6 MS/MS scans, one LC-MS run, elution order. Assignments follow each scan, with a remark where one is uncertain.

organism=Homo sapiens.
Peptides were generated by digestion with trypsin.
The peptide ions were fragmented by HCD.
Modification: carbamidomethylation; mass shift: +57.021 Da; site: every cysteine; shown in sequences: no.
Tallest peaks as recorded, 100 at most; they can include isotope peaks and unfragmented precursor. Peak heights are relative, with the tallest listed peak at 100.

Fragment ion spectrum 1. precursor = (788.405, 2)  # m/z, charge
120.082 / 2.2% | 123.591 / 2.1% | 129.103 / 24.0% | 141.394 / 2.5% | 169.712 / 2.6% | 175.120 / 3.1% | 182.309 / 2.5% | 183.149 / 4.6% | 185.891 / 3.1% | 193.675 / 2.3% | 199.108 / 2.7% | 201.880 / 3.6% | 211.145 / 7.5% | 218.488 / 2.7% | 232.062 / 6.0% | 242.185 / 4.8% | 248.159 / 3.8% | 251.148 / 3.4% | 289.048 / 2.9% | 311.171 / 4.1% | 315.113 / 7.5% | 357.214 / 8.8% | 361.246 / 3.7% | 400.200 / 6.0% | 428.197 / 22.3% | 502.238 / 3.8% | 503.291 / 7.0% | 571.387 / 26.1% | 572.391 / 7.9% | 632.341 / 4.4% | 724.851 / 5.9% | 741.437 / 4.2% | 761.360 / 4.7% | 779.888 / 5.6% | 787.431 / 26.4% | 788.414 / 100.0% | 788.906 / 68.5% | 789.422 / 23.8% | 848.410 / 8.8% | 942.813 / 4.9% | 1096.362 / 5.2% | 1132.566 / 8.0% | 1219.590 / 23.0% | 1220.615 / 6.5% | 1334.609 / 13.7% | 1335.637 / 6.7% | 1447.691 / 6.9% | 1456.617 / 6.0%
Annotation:
y1	175.120
y5	503.291
y6	632.341
y8	848.410
y12	1132.566
y13	1219.590
y14	1334.609
y15	1447.691
b2	242.185
b3	357.214
parent-NH3++	779.888
Suggested sequence: KLN[Deamidated]SGGGLSEELGSAR, 0.99
Calculated mass: 1574.7900 Da | Species: Homo sapiens | Order taken from the database: G5-L8, S9-E10, L12-A15

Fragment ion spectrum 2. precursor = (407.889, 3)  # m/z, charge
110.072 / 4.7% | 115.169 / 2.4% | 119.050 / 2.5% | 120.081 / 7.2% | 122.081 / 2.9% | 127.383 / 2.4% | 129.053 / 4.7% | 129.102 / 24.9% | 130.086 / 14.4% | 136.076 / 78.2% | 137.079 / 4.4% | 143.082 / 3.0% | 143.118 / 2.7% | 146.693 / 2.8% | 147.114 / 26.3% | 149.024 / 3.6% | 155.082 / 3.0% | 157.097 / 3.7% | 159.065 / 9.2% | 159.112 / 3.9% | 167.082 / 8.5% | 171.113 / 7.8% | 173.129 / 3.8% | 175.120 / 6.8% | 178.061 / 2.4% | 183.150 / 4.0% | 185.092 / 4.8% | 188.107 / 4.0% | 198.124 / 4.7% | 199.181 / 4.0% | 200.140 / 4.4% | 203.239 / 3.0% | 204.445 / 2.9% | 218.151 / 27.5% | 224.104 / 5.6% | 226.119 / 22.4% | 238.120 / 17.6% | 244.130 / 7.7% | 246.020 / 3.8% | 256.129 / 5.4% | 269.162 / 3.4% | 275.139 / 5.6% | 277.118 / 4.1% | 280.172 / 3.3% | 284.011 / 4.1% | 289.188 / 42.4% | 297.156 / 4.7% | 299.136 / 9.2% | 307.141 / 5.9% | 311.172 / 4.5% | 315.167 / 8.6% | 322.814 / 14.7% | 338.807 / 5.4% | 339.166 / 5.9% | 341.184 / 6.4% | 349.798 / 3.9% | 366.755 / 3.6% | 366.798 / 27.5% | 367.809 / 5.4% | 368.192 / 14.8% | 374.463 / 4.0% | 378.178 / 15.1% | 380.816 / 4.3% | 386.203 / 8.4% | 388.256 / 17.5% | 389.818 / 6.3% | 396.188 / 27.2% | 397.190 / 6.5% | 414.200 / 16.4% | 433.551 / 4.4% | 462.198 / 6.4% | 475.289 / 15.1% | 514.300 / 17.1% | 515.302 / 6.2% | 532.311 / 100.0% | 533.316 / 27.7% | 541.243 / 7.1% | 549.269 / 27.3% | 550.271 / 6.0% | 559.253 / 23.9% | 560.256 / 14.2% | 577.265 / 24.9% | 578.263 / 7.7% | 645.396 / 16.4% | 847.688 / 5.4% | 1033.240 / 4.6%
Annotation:
y1	147.114
y2	218.151
y3	289.188
y4	388.256
y5	475.289
y6	532.311
y7	645.396
b2	185.092
b3	256.129
b5	414.200
b6	577.265
y1-H2O	129.102
y1-NH3	130.086
y2-H2O	200.140
y6-H2O	514.300
b2-H2O	167.082
b3-H2O	238.120
b4-H2O	339.166
b5-H2O	396.188
b6-H2O	559.253
a2	157.097
a5	386.203
a6	549.269
internal AA	143.082
internal LG-CO	143.118
internal LG	171.113
internal GSV-H2O	226.119
internal GSV	244.130
internal GSVA	315.167
Y immonium	136.076
Y immonium isotope	137.079
b5-H2O isotope	397.190
y6-H2O isotope	515.302
y6 isotope	533.316
a6 isotope	550.271
b6-H2O isotope	560.256
Suggested sequence: PSATGYLGSVAAK, 0.99
Calculated mass: 1220.6401 Da | Species: Homo sapiens | Order taken from the database: P1-S2, T4-G5

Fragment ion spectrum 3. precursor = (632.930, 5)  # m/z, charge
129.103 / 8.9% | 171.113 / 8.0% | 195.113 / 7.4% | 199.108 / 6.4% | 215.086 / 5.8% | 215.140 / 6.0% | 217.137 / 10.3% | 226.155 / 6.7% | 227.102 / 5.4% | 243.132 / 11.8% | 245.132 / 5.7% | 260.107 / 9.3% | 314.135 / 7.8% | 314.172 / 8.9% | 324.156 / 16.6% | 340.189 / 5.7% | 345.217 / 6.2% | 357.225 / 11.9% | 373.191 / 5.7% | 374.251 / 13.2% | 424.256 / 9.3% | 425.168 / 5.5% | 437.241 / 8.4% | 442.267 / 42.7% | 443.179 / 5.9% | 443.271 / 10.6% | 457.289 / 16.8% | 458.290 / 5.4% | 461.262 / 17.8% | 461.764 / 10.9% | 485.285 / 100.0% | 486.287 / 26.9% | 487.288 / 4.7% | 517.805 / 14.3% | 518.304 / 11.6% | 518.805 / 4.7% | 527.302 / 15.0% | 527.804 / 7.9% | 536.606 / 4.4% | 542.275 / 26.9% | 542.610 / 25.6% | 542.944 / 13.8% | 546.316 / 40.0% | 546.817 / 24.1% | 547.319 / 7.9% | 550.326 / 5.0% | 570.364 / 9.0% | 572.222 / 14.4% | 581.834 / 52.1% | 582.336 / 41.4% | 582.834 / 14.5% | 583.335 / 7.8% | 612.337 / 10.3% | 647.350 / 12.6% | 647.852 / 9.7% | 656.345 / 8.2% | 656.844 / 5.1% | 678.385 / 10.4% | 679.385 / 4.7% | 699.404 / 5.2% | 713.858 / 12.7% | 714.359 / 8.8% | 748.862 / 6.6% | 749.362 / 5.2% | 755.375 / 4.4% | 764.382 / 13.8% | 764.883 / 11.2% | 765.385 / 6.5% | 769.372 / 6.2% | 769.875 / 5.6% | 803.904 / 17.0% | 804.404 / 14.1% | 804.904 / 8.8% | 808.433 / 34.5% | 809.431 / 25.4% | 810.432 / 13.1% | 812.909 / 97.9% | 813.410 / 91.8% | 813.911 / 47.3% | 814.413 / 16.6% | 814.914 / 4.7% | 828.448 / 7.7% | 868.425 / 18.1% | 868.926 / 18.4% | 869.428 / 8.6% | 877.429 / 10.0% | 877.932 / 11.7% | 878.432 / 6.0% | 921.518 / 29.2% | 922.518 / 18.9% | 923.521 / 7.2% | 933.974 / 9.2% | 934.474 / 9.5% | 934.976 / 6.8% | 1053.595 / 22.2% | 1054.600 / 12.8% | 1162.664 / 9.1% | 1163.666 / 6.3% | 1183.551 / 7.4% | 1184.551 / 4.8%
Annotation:
y3	345.217
y4	442.267
y5	570.364
y6	699.404
y7	828.448
y9	1053.595
y9++	527.302
y11++	656.345
y12++	713.858
y13++	764.382
y14++	812.909
y14+++	542.275
y15++	877.429
y16++	933.974
b3	357.225
b4	485.285
b7	808.433
b8	921.518
b8++	461.262
b9++	517.805
b10++	546.316
b11	1162.664
b11++	581.834
b12++	647.350
y1-H2O	129.103
y4-H2O	424.256
y13-H2O++	755.375
y14-H2O++	803.904
y15-H2O++	868.425
a4	457.289
internal IG	171.113
internal PP	195.113
internal PT	199.108
internal EL-CO	215.140
internal ML-CO	217.137
internal PK	226.155
internal PE	227.102
internal EL	243.132
internal ML	245.132
internal GAM	260.107
internal PTD	314.135
internal PPE	324.156
internal PEL	340.189
internal IGAM	373.191
internal PPEL	437.241
internal EPTD	443.179
internal PPELI	550.326
internal PTDEE	572.222
internal PKEEK	612.337
y4 isotope	443.271
a4 isotope	458.290
b8++ isotope	461.764
b4 isotope	486.287
b4 2nd isotope	487.288
b9++ isotope	518.304
b9++ 2nd isotope	518.805
y9++ isotope	527.804
y14+++ isotope	542.610
y14+++ 2nd isotope	542.944
b10++ isotope	546.817
b10++ 2nd isotope	547.319
b11++ isotope	582.336
b11++ 2nd isotope	582.834
b11++ 3rd isotope	583.335
b12++ isotope	647.852
y11++ isotope	656.844
y12++ isotope	714.359
y13++ isotope	764.883
y13++ 2nd isotope	765.385
y14-H2O++ isotope	804.404
y14-H2O++ 2nd isotope	804.904
b7 isotope	809.431
b7 2nd isotope	810.432
y14++ isotope	813.410
y14++ 2nd isotope	813.911
y14++ 3rd isotope	814.413
y15-H2O++ isotope	868.926
y15-H2O++ 2nd isotope	869.428
y15++ isotope	877.932
y15++ 2nd isotope	878.432
b8 isotope	922.518
b8 2nd isotope	923.521
y16++ isotope	934.474
y16++ 2nd isotope	934.976
y9 isotope	1054.600
b11 isotope	1163.666
Suggested sequence: RSLQPPELIGAMLEPTDEEPKEEKPPTK with an M+1 precursor, 0.90
Calculated mass: 3158.6169 Da | Species: Homo sapiens | Order taken from the database: R1-L3, P5-E7, P20-K21, P26-K28

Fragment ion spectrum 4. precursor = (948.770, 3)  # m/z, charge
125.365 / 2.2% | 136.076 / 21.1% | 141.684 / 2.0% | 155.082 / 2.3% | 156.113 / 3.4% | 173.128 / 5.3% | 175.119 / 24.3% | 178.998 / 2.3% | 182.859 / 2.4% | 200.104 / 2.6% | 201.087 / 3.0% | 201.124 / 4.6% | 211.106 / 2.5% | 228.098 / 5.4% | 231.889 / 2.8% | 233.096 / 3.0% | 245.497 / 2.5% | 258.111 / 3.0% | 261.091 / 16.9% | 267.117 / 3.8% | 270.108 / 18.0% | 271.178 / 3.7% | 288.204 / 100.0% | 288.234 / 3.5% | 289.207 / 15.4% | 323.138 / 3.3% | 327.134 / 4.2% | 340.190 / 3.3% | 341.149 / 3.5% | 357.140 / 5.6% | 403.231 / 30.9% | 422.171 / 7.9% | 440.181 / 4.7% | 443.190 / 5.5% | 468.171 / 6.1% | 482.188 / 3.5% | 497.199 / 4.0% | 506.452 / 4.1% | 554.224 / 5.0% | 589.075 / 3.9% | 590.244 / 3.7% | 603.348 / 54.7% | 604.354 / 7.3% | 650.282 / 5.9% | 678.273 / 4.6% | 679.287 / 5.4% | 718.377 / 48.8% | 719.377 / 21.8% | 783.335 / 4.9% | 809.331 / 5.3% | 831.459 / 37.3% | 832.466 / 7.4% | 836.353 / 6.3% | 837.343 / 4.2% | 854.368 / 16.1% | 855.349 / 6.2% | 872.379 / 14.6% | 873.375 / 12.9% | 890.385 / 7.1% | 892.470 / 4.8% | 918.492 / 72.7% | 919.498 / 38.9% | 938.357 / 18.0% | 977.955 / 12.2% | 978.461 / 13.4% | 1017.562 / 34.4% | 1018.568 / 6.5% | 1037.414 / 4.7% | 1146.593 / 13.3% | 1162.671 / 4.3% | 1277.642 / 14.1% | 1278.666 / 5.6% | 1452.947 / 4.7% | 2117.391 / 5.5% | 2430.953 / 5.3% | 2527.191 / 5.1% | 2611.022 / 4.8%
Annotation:
y1	175.119
y2	288.204
y3	403.231
y5	603.348
y6	718.377
y7	831.459
y8	918.492
y9	1017.562
y10	1146.593
y11	1277.642
y18++	977.955
b7	590.244
b10	890.385
y2-NH3	271.178
b3-H2O	228.098
b6-H2O	443.190
b10-H2O	872.379
internal PG	155.082
internal SL-CO	173.128
internal AE	201.087
internal SL	201.124
internal ME-CO	233.096
internal EQ	258.111
internal ME	261.091
internal PGD	270.108
internal APGD	341.149
internal PGDS	357.140
Y immonium	136.076
y2 isotope	289.207
y5 isotope	604.354
y6 isotope	719.377
y7 isotope	832.466
b10-H2O isotope	873.375
y8 isotope	919.498
y18++ isotope	978.461
y9 isotope	1018.568
Suggested sequence: SSAGSAEQTAPGDSTGYMEVSLDSLDLR, 0.90
Calculated mass: 2843.2767 Da | Species: Homo sapiens | Order taken from the database: S1-E7, Q8-A10, P11-Y17, S24-L25

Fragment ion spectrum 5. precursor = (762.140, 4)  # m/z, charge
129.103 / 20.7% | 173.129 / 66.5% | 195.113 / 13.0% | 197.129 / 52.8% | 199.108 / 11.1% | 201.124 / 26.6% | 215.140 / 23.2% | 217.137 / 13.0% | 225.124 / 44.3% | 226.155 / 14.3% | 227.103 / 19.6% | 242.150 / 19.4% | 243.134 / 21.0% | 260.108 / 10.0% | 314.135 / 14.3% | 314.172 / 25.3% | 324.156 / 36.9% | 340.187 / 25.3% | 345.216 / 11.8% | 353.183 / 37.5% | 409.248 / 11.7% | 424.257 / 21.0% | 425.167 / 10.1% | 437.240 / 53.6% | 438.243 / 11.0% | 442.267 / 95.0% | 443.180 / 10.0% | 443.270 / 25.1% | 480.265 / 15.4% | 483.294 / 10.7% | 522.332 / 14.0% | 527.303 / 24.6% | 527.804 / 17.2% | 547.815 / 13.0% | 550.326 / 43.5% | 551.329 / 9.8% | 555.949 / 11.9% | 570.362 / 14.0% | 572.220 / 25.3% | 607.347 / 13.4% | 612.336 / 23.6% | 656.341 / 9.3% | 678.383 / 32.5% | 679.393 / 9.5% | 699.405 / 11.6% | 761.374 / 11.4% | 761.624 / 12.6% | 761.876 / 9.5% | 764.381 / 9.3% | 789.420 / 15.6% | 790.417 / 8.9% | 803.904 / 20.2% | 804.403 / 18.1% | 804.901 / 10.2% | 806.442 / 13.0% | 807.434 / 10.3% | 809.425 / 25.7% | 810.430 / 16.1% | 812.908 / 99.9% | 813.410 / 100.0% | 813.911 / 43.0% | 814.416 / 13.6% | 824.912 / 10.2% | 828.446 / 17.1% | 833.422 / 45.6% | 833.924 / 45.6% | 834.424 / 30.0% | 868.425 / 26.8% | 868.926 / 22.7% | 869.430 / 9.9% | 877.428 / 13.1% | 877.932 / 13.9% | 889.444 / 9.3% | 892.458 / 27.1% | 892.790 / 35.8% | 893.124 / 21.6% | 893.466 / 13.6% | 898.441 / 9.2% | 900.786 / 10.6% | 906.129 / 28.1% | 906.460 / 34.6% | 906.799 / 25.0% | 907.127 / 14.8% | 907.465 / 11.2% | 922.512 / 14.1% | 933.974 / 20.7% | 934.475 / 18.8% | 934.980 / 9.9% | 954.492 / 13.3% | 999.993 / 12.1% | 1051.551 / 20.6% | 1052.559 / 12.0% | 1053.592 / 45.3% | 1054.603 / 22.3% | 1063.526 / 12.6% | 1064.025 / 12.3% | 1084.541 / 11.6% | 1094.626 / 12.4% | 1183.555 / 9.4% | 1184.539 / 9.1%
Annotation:
y3	345.216
y4	442.267
y5	570.362
y6	699.405
y7	828.446
y9	1053.592
y9++	527.303
y11++	656.341
y13++	764.381
y14++	812.908
y15++	877.428
y16++	933.974
y19++	1063.526
y24+++	892.458
b2	243.134
b7	807.434
y1-H2O	129.103
y4-H2O	424.257
y14-H2O++	803.904
y15-H2O++	868.425
b2-H2O	225.124
b3-H2O	353.183
b7-H2O	789.420
a2	215.140
internal IGA	242.150
internal GAM	260.108
internal PTD	314.135
internal PPE	324.156
internal PEL	340.187
internal PPEL	437.240
internal EPTD	443.180
internal PPELI	550.326
internal PTDEE	572.220
internal PPELIG	607.347
internal PKEEK	612.336
internal PPEL isotope	438.243
y4 isotope	443.270
y9++ isotope	527.804
internal PPELI isotope	551.329
b7-H2O isotope	790.417
y14-H2O++ isotope	804.403
y14-H2O++ 2nd isotope	804.901
y14++ isotope	813.410
y14++ 2nd isotope	813.911
y14++ 3rd isotope	814.416
y15-H2O++ isotope	868.926
y15-H2O++ 2nd isotope	869.430
y15++ isotope	877.932
y24+++ isotope	892.790
y24+++ 2nd isotope	893.124
y24+++ 3rd isotope	893.466
y16++ isotope	934.475
y16++ 2nd isotope	934.980
y9 isotope	1054.603
y19++ isotope	1064.025
Suggested sequence: [Acetyl]-SLQPPELIGAMLEPTDEEPKEEKPPTK, 0.99
Calculated mass: 3044.5264 Da | Species: Homo sapiens | Order taken from the database: S1-L2, P4-L7, G9-M11, T15-D16, P19-K20, P25-K27

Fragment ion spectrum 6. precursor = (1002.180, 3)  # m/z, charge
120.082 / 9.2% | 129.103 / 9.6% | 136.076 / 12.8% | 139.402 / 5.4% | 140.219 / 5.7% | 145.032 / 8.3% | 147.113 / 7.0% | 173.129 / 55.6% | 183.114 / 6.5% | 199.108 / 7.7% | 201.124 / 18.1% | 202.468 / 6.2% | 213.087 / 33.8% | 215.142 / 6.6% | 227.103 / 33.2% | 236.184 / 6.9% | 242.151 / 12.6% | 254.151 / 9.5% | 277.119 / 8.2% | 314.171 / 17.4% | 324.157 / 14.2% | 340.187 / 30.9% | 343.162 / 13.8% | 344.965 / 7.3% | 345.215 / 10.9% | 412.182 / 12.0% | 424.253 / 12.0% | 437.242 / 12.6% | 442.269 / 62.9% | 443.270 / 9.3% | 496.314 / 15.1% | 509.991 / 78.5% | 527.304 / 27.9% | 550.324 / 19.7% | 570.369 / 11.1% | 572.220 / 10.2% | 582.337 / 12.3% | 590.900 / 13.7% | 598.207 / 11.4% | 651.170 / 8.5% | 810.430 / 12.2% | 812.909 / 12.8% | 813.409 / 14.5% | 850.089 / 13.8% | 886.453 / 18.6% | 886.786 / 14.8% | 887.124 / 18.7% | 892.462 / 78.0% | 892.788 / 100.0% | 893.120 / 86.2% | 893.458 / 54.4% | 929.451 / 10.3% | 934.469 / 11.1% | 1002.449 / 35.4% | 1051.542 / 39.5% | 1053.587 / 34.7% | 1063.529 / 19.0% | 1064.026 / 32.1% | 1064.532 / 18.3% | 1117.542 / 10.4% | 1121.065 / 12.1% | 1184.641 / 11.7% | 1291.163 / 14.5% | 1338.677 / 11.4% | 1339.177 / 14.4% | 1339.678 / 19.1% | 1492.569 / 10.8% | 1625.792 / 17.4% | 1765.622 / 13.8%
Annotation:
y1	147.113
y3	345.215
y4	442.269
y5	570.369
y9	1053.587
y9++	527.304
y14++	812.909
y19++	1063.529
y24+++	892.462
b2	201.124
y1-H2O	129.103
y4-H2O	424.253
y7-H2O	810.430
b2-H2O	183.114
a2	173.129
internal IGA	242.151
internal PPE	324.157
internal PEL	340.187
internal PPEL	437.242
internal PPELI	550.324
internal PTDEE	572.220
y4 isotope	443.270
y14++ isotope	813.409
y19++ isotope	1064.026
y19++ 2nd isotope	1064.532
Suggested sequence: SLQPPELIGAMLEPTDEEPKEEKPPTK with an M+1 precursor, 0.80; or SLQ[Deamidated]PPELIGAMLEPTDEEPKEEKPPTK, 0.10
Species: Homo sapiens